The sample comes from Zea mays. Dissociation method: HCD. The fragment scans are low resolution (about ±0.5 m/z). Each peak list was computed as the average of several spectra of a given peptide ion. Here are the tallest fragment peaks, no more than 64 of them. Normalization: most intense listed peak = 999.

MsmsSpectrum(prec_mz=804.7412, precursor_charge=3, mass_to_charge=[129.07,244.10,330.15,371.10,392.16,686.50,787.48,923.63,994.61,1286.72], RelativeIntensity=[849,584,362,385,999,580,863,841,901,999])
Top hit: LLPYMYTLMYEAHTTGAPIAR
Confidence in the match: tentative
Explained peaks: 923.63 -> y9, 994.61 -> y10, 1286.72 -> y12